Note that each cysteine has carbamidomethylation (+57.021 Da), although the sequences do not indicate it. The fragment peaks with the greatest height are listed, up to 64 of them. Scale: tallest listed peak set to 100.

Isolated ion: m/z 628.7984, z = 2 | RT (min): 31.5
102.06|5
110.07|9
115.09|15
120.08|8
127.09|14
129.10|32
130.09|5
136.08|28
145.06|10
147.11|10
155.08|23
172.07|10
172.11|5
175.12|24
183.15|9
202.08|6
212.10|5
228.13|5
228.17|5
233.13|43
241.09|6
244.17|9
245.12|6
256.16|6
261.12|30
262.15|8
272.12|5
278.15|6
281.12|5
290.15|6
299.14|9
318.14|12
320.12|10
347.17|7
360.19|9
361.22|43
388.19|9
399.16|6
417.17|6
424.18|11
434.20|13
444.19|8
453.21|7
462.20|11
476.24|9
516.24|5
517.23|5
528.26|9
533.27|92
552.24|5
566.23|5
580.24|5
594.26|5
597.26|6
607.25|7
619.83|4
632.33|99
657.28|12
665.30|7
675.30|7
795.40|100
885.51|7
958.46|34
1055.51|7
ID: SGGPYYVGDVSR, probability 99%
PTMs: none
Backbone bonds with an ion: 10 of 11
Matched peaks:
m/z 127.09: internal-GP-CO
m/z 136.08: immonium Y
m/z 145.06: b2+
m/z 155.08: internal-GP
m/z 175.12: y1+
m/z 202.08: b3+
m/z 212.10: internal-GGP
m/z 233.13: internal-PY-CO
m/z 245.12: y2-NH3+
m/z 261.12: internal-PY
m/z 262.15: y2+
m/z 272.12: internal-VGD
m/z 281.12: b4-H2O+
m/z 299.14: b4+
m/z 318.14: internal-GPY
m/z 361.22: y3+
m/z 424.18: internal-PYY
m/z 434.20: a5+
m/z 444.19: b5-H2O+
m/z 462.20: b5+
m/z 476.24: y4+
m/z 516.24: y5-NH3+
m/z 528.26: y9++
m/z 533.27: y5+
m/z 607.25: b6-H2O+
m/z 632.33: y6+
m/z 795.40: y7+
m/z 958.46: y8+
m/z 1055.51: y9+

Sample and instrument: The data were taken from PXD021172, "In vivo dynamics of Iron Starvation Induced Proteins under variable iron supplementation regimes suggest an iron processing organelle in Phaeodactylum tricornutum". The analysed material came from Phaeodactylum tricornutum. Sample conditions: material: cells. Digest: trypsin. The spectra were recorded on Q Exactive Plus.